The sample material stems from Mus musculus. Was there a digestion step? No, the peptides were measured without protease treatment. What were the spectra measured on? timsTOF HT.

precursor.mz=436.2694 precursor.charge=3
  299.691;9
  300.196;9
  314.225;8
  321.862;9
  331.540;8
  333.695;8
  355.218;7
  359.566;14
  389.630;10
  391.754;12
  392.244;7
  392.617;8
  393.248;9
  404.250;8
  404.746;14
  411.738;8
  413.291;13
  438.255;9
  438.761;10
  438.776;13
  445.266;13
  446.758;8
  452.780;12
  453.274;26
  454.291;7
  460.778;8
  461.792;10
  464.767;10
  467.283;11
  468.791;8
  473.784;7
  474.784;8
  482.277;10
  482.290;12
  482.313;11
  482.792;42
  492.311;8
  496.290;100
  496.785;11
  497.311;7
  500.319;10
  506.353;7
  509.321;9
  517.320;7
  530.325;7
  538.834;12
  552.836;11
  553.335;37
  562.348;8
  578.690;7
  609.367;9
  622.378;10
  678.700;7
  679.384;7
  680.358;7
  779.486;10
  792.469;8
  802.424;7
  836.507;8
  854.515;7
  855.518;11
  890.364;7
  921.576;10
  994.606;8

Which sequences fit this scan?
{"SPKGKVSVAHLLA": "probable"}

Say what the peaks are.
496.290 b10 2+; 553.335 y11-NH3 2+; 453.274 y4; 413.291 int. KGKV; 552.836 b11 2+; 609.367 b12 2+; 836.507 b9-H2O; 333.695 b7-H2O 2+; 994.606 y10; 460.778 y9-NH3 2+; 854.515 b9; 392.244 b8 2+

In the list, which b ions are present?
b8, b9, b10, b11 and b12.

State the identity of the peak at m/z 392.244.
You are looking at b8 2+ at m/z 392.244, which corresponds to the first 8 residues (SPKGKVSV), charge 2+.

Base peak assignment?
m/z 496.290 represents b10 2+, namely the first 10 residues (SPKGKVSVAH), charge 2+.

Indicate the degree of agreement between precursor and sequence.
Expected m/z 436.2662; deviation +7.3 ppm.